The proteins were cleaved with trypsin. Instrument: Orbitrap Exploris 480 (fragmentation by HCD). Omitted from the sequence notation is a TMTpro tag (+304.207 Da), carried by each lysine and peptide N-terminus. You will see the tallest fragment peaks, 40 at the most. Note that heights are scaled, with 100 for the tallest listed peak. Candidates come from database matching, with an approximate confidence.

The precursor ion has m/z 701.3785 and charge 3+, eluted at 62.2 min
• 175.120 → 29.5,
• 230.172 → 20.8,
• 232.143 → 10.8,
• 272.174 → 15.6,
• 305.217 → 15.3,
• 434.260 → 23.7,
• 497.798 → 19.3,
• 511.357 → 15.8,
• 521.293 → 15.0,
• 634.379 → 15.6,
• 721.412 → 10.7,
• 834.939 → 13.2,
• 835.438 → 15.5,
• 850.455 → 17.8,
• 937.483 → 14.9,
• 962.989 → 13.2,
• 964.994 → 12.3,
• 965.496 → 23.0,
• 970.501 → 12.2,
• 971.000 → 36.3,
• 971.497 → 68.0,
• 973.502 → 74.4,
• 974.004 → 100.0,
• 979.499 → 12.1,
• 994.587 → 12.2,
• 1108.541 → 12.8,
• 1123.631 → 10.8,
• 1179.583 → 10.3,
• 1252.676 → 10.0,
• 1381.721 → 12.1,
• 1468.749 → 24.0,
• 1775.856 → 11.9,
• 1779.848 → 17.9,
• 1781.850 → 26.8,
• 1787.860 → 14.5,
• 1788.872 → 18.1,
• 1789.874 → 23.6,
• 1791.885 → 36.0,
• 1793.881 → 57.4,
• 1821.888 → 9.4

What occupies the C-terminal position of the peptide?
Arginine, i.e. R.

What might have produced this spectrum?
1. ESLSEEEAQKMGR 99%

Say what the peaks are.
175.120 = y1+ +R | 232.143 = y2+ +G | 994.587 = y6+ | 497.798 = y6++ | 1123.631 = y7+ +E | 1252.676 = y8+ +E | 1381.721 = y9+ +E | 1468.749 = y10+ +S | 834.939 = y12++ +SL | 434.260 = b1+ +E | 521.293 = b2+ +S | 634.379 = b3+ +L | 721.412 = b4+ +S | 850.455 = b5+ +E | 979.499 = b6+ +E | 1108.541 = b7+ +E | 1179.583 = b8+ +A | 305.217 = tag ion | 835.438 = y12++ isotope

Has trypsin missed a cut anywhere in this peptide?
Missed cleavages: 1; C-terminal to K10.

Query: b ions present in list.
b1, b2, b3, b4, b5, b6, b7 and b8.

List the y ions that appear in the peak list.
y1, y2, y6, y7, y8, y9, y10 and y12.